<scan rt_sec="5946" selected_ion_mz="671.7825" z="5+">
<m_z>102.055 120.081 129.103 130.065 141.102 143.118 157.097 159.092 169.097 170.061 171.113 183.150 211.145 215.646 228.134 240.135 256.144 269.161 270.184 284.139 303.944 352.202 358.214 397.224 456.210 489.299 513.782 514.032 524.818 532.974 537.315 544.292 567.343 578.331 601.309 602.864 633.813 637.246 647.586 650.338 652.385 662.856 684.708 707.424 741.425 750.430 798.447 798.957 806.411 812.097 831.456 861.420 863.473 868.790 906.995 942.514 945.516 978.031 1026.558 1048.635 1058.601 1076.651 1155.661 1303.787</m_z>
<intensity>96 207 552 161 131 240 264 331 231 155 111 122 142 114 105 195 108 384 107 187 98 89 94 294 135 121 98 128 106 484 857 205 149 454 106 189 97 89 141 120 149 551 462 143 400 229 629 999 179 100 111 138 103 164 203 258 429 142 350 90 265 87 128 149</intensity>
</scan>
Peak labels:
750.430 y12²⁺
798.957 y13²⁺ +P
532.974 y13³⁺
863.473 y14²⁺ +E
906.995 y15²⁺ +S
942.514 y16²⁺ +A
978.031 y17²⁺ +A
1026.558 y18²⁺ +P
684.708 y18³⁺
157.097 b2 +GV
228.134 b3 +A
1076.651 b11
567.343 b12²⁺ +G
602.864 b13²⁺ +A
1303.787 b14 +V
1058.601 y8-NH3
741.425 y12-H2O²⁺
129.103 a2
240.135 int(PAA)
358.214 int(PFL)
456.210 int(PAASE)
102.055 Imm-E
120.081 Imm-F
Candidate peptides:
* GVAGALRPLLQGAVPAASEPPVLDVKRPFLC[+57.0215]R | very likely
Modified residues: carbamidomethylation on C31; Intensity explained: 42%; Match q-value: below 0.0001; Protein match: Cytochrome b-c1 complex subunit Rieske, mitochondrial (Uqcrfs1, Q9CR68); Observed mass: 3353.876 Da; Residues whose order the peaks leave open: G1-V2, G4-Q11, P21-R32

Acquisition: Sample source (organism): Mus musculus. The sample: genotype: wild type; health: healthy. Enzyme used for proteolysis: trypsin. Instrument = Q Exactive HF-X; fragmentation = HCD.